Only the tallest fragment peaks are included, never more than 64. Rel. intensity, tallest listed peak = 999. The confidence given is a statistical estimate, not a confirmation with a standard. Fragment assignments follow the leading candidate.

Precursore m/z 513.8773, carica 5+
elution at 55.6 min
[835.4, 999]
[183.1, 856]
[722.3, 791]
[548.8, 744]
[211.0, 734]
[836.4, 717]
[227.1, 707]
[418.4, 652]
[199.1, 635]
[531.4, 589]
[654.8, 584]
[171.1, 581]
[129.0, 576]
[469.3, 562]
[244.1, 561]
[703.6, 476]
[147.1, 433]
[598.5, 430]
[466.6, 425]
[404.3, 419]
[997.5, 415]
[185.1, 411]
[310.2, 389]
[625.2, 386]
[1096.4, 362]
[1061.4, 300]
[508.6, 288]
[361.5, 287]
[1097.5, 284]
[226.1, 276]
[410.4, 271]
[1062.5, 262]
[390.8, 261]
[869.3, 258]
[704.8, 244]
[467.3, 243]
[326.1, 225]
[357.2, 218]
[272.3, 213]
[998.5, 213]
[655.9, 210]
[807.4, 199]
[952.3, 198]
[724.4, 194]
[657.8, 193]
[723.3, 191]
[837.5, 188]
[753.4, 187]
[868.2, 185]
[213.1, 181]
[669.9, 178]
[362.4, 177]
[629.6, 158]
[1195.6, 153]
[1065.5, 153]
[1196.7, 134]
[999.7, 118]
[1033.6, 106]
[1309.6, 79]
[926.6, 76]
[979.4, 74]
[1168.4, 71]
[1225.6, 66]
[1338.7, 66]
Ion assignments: 147.1 = y1 +K; 310.2 = y2 +Y; 199.1 = y3(2+) +S; 625.2 = y5 +VE; 753.4 = y6 +K; 997.5 = y8 +ED; 1096.4 = y9 +V; 548.8 = y9(2+); 1195.6 = y10 +V; 598.5 = y10(2+); 654.8 = y11(2+) +L; 703.6 = y12(2+) +P; 469.3 = y12(3+); 722.3 = b6; 361.5 = b6(2+); 835.4 = b7 +I; 418.4 = b7(2+); 466.6 = b8(2+) +P; 1061.4 = b9 +E; 531.4 = b9(2+); 629.6 = b11(2+) +VP; 129.0 = y1-H2O; 979.4 = y8-H2O; 807.4 = a7 or b21(3+); 723.3 = b6 M+1; 998.5 = y8 M+1; 1097.5 = y9 M+1; 1196.7 = y10 M+1
Assignment: GHRIEEIPEVPLVVEDKVESYK
Reliability: 0.99
Modifications: none | Monoisotopic mass: 2564.3486 Da | Share of listed intensity explained: 53% | Bond coverage: 14 of 21 | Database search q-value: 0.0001 | Observed mass: 2564.350 Da | Order not fixed by the main ion series: G1-E6, E15-D16, V18-E19

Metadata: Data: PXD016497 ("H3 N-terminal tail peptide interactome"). Taxonomy: Xenopus laevis. The sample: material: egg extract; extract: biotinylated H3.3 N-terminal tail peptide pull-down, streptavidin beads. Digest: trypsin. The instrument was Orbitrap Fusion, and the fragmentation method was HCD. Fragment tolerance: 0.5 m/z.